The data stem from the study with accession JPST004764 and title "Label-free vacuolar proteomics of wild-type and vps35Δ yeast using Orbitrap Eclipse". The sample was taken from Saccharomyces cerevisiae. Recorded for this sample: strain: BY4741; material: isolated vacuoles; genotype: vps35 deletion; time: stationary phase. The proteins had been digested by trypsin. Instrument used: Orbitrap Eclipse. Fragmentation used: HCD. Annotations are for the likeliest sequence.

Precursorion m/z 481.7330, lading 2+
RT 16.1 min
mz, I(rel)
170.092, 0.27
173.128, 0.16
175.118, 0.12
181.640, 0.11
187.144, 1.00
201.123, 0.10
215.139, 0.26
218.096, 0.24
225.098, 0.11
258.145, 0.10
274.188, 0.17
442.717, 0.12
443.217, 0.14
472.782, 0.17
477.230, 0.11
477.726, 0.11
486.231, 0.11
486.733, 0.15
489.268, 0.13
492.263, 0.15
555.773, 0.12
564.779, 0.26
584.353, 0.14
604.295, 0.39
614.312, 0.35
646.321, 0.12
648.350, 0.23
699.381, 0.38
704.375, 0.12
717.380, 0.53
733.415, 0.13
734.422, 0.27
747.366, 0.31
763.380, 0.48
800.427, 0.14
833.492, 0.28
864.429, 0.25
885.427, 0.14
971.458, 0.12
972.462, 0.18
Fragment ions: 717.380 (y7), 604.295 (y6), 699.381 (y7-18), 218.096 (a2), 489.268 (y5), 258.145 (y2-18)
Possible identities: {"NMIDAAAEK": "85%", "something unlisted": "15%"}
Modifications: none; Formula: C39H67N11O15S; Precursor mass error: -2.5 ppm; Explained intensity: 20%; Protein's organism: Saccharomyces cerevisiae